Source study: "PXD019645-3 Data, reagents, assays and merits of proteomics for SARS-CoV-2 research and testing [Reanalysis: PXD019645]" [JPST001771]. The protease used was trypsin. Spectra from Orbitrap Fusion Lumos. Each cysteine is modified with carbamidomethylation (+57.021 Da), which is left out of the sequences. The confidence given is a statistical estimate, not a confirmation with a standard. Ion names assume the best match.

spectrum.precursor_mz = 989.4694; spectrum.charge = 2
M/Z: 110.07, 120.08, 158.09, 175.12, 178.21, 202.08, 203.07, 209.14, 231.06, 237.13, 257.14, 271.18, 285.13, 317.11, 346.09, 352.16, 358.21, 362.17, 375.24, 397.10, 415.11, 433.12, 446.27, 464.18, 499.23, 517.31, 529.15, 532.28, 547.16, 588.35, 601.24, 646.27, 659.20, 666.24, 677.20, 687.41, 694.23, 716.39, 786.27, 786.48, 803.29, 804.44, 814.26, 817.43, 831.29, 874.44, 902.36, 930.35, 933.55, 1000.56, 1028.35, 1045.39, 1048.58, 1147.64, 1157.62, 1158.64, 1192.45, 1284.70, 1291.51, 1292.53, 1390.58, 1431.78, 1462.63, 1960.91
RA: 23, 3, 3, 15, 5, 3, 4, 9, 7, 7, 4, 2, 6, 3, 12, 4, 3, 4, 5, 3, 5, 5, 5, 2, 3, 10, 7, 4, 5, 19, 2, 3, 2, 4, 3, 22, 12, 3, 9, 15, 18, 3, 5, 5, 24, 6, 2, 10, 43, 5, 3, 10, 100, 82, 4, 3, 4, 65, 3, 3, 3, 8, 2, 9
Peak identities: 175.12 (y1) | 375.24 (y3) | 446.27 (y4) | 517.31 (y5) | 588.35 (y6) | 687.41 (y7) | 786.48 (y8) | 933.55 (y9) | 1048.58 (y10) | 1147.64 (y11) | 1284.70 (y12) | 1431.78 (y13) | 716.39 (y13^2) | 874.44 (y16^2) | 231.06 (b2) | 346.09 (b3) | 433.12 (b4) | 547.16 (b5) | 694.23 (b6) | 831.29 (b7) | 930.35 (b8) | 1045.39 (b9) | 1192.45 (b10) | 1291.51 (b11) | 646.27 (b11^2) | 1390.58 (b12) | 158.09 (y1-17) | 271.18 (y2-17) | 358.21 (y3-17) | 415.11 (b4-18) | 529.15 (b5-18) | 677.20 (b6-17) | 814.26 (b7-17) | 1028.35 (b9-17) | 203.07 (a2) | 803.29 (a7) | 902.36 (a8) | 202.08 (int SN) | 209.14 (int HV-28) | 237.13 (int HV) | 257.14 (int FH-28) | 285.13 (int FH) | 317.11 (int DSN) | 352.16 (int HVD) | 362.17 (int VDF) | 464.18 (int DSNF) | 499.23 (int FHVD) | 110.07 (Imm-H) | 120.08 (Imm-F)
Best match: DDDSNFHVDFVVAAASLR [confident, 99%]
Modified residues: none; Calculated monoisotopic mass: 1976.9228 Da; Share of listed intensity explained: 91%; Cleavages seen: 15 of 17